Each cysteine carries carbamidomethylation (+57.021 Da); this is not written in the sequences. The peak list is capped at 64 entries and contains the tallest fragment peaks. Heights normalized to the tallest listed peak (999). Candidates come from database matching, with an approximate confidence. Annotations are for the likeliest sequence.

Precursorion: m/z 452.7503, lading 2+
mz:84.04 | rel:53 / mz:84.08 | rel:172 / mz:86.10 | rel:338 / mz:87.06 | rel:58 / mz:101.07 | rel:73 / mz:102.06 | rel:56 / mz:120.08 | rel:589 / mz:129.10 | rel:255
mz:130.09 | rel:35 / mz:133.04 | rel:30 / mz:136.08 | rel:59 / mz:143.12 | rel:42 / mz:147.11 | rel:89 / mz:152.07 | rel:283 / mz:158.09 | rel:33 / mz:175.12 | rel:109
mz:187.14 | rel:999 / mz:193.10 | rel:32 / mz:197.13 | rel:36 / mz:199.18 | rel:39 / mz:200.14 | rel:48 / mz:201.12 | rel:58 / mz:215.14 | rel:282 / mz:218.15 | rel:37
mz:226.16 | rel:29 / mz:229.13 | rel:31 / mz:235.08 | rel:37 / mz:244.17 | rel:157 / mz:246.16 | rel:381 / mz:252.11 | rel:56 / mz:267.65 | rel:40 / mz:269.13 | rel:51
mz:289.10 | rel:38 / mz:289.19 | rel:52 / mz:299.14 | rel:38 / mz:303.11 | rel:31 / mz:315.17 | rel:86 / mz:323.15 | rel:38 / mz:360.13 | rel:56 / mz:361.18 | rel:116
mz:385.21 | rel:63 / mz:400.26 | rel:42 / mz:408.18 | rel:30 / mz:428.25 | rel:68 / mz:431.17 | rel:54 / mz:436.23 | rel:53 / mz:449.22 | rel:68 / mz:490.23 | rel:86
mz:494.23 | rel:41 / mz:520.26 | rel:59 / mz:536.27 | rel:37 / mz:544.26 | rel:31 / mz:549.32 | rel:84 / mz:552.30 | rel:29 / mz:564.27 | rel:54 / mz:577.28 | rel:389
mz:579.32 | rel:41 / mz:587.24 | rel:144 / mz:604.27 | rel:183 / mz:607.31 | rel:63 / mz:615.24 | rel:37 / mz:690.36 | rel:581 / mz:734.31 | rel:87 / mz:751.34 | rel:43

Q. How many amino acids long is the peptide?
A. 9 residues in total.

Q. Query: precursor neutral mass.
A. Evaluating 2 × (m/z − 1.00728) gives 903.486 Da.

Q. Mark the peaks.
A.
y1 147.11
y2 218.15
y3 289.19
y4 449.22
y5 520.26
y6 577.28
y7 690.36
b2 215.14
y1-H2O 129.10
y1-NH3 130.09
y2-H2O 200.14
y2-NH3 201.12
b2-H2O 197.13
a2 187.14
internal-GAC 289.10
internal-ACA 303.11
internal-GACA 360.13
K-NH3 immonium 84.08
L/I immonium 86.10
C(cam) immonium 133.04

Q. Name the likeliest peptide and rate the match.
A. TLLGACAAK (confidence 99%)

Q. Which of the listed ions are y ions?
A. y1, y2, y3, y4, y5, y6 and y7.

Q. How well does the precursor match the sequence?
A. Taking 452.7497 as the calculated m/z, the error equals +1.4 ppm.

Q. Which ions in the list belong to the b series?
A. b2.